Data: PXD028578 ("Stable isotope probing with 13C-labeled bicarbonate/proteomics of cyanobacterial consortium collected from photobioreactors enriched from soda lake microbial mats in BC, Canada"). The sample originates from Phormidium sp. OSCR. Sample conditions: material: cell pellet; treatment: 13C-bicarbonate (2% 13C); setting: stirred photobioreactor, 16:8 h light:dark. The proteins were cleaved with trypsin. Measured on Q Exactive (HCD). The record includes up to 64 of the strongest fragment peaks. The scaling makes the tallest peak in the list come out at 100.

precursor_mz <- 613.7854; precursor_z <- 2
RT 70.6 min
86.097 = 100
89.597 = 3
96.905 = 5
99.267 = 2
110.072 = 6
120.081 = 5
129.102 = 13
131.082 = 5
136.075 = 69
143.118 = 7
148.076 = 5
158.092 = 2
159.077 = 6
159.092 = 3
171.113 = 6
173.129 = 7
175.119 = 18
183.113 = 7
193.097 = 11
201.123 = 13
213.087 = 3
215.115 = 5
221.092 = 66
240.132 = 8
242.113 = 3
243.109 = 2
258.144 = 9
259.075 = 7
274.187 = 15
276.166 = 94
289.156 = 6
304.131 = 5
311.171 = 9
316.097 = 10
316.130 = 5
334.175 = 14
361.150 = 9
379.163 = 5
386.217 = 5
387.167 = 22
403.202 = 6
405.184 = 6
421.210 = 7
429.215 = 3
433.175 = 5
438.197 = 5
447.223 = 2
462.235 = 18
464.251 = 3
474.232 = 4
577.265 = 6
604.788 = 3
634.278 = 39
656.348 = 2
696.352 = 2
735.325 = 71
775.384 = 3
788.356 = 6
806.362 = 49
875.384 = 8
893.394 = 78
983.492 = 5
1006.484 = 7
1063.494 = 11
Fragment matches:
ion	m/z
y1	175.119
y2	276.166
y6	634.278
y7	735.325
y8	806.362
y9	893.394
y10	1006.484
y11	1063.494
b2	221.092
b3	334.175
b4	421.210
y1-NH3	158.092
y8-H2O	788.356
y9-H2O	875.384
y9-H2O²⁺	438.197
b4-H2O	403.202
b5-H2O	474.232
a2	193.097
int(SA-CO)	131.082
int(GL-CO)	143.118
int(SA)	159.077
int(GL)	171.113
int(LS-CO)	173.129
int(LS-H2O)	183.113
int(LS)	201.123
int(GLS-H2O)	240.132
int(GLS)	258.144
imm L/I	86.097
imm Y	136.075
Sequences that fit:
1. YGLSATGDADTR (firm)
Mods: none; Calculated monoisotopic mass: 1225.5575 Da; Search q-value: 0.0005; Cleavage: one end was not made by the enzyme